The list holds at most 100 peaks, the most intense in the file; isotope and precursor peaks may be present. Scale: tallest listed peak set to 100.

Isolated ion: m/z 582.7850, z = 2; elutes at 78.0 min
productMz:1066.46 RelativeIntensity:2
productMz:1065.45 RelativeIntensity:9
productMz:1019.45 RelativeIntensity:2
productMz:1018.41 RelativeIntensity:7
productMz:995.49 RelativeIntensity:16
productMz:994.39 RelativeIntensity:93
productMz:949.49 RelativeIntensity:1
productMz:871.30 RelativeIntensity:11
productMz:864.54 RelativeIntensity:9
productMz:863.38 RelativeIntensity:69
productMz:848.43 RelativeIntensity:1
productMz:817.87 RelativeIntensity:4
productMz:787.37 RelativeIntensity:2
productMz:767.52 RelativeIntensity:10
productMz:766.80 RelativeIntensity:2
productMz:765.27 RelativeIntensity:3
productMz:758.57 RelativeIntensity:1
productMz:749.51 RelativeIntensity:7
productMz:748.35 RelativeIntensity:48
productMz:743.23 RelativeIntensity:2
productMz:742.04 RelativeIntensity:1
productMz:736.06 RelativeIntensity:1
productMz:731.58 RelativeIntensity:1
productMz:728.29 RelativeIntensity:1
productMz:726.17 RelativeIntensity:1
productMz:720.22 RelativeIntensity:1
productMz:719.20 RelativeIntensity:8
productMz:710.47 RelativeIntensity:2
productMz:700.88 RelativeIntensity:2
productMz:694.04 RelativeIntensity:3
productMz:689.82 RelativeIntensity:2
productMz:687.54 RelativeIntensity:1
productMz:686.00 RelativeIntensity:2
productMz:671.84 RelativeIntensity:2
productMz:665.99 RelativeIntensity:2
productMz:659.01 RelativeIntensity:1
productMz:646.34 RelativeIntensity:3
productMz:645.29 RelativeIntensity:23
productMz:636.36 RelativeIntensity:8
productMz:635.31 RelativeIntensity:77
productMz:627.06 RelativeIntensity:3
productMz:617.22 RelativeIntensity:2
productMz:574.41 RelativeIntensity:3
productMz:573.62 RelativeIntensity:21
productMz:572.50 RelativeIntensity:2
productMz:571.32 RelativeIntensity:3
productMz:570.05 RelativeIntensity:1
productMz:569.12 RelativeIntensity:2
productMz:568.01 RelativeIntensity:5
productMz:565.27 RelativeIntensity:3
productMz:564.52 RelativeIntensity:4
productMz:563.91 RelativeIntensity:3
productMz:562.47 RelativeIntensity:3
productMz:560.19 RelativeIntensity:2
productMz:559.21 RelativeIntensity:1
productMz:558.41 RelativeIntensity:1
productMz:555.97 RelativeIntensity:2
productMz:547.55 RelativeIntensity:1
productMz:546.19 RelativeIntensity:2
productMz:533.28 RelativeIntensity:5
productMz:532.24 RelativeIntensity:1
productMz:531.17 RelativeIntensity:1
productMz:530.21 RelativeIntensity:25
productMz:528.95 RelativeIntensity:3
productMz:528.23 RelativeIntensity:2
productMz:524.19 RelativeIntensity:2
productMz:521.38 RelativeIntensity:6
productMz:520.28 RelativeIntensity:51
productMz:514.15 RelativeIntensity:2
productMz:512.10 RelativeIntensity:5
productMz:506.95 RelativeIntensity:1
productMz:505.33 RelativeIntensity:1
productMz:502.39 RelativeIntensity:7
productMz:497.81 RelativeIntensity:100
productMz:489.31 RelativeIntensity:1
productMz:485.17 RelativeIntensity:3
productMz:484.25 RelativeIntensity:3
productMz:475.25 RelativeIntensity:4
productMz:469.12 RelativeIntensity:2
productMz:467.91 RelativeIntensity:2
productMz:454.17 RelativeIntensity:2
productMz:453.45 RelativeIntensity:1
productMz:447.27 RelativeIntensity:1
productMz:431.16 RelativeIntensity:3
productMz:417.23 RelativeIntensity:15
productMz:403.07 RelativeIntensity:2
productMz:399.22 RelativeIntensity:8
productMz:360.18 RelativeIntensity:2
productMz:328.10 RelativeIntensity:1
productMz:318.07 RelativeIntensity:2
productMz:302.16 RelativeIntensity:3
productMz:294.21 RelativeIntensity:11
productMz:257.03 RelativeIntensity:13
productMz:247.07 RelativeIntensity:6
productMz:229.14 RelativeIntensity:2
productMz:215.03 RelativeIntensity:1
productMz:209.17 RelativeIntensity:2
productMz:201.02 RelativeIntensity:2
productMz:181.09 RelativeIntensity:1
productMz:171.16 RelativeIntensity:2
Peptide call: VAMDIDPEFK (firm)
PTMs: none; Elemental formula: C52H81N11O17S; Precursor error: +1.9 ppm; Backbone bonds with an ion: 8 of 9; Observed mass: 1163.555 Da; Stretches of unproven order: P7-E8
Annotation: 294.21 is y2+, 520.28 is y4+, 635.31 is y5+, 318.07 is y5++, 748.35 is y6+, 863.38 is y7+, 994.39 is y8+, 497.81 is y8++, 1065.45 is y9+, 533.28 is y9++, 171.16 is b2+, 302.16 is b3+, 417.23 is b4+, 530.21 is b5+, 645.29 is b6+, 871.30 is b8+, 1018.41 is b9+, 399.22 is b4-H2O+, 573.62 is p-H2O++, 521.38 is y4+ M+1, 531.17 is b5+ M+1, 636.36 is y5+ M+1, 646.34 is b6+ M+1, 749.51 is y6+ M+1, 864.54 is y7+ M+1, 995.49 is y8+ M+1, 1019.45 is b9+ M+1, 1066.46 is y9+ M+1

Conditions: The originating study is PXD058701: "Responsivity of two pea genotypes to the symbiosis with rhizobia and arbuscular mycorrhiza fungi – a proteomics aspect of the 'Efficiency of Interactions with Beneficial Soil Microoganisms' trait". This sample is of Lathyrus oleraceus origin. Conditions of this sample: strain: k-3358 (low responsive); material: root; treatment: non-inoculated control; time: 4 weeks growth; medium: non-sterile soil. Proteolytic enzyme: trypsin. Note that the data were acquired on LTQ Orbitrap with CID fragmentation. Expect fragment mass errors of up to 0.5 m/z.